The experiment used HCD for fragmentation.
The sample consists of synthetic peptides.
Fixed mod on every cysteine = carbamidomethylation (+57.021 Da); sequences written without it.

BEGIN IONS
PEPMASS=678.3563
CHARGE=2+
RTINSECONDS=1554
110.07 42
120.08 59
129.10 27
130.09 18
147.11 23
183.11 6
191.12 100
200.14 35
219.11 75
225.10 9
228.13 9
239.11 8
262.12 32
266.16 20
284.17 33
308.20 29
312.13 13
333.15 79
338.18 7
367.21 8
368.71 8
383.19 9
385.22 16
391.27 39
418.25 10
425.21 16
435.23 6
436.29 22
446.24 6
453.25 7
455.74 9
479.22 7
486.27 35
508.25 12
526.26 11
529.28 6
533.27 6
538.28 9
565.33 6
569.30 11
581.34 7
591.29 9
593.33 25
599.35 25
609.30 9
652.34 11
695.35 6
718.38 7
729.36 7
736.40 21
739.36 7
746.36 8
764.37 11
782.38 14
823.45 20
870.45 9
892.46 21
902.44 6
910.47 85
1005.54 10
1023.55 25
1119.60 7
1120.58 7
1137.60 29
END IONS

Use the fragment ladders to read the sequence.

Neutral mass 1354.698 Da (precursor m/z 678.3563, 2+).

y series | from C-terminus | start H2O + H+ (19.018):
y1 147.11: +128.09 = K
y2 284.17: +137.06 = H
y3 385.22: +101.05 = T
y4 486.27: +101.05 = T
y5 599.35: +113.08 = L/I
y7 823.45: +224.10 = maybe H + S; order not shown
y8 910.47: +87.02 = S
y9 1023.55: +113.08 = L/I
y10 1137.60: +114.05 = N
How far from the last y ion to MH+? 218.11 = maybe A + F; order not shown

From the N-terminus, the b series, with one proton (1.007) as its origin:
b2 219.11: +218.10 = maybe A + F; order not shown
b3 333.15: +114.04 = N
b4 446.24: +113.09 = L/I
b5 533.27: +87.03 = S
b(n) 870.45: +337.18 = a gap, left open

Partial sequence: <218.10>NLS<224.10>LTTHK. L stands for leucine or isoleucine, which have the same mass.

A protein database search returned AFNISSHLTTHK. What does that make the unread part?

Gap 218.10 -> AF (218.106)
Gap 224.10 -> SH (224.091)
Peptide mass: 1354.699 Da (calculated).

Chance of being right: 99%
Peak assignments:
191.12	a2
910.47	y8
333.15	b3
219.11	b2
120.08	F immonium
110.07	H immonium
486.27	y4
200.14	int. NI-CO
284.17	y2
262.12	int. FN
1137.60	y10
129.10	y1-H2O
599.35	y5
1023.55	y9
147.11	y1
892.46	y8-H2O
823.45	y7
266.16	y2-H2O
130.09	y1-NH3
425.21	int. ISSH
385.22	y3
312.13	int. SSH
569.30	y10++
1005.54	y9-H2O
418.25	a4
870.45	b8
228.13	int. NI
455.74	y8++
225.10	int. SH
368.71	y6++
239.11	int. TH
367.21	y3-H2O
581.34	y5-H2O
338.18	int. SHL
1119.60	y10-H2O
739.36	b7-H2O
1120.58	y10-NH3
446.24	b4
533.27	b5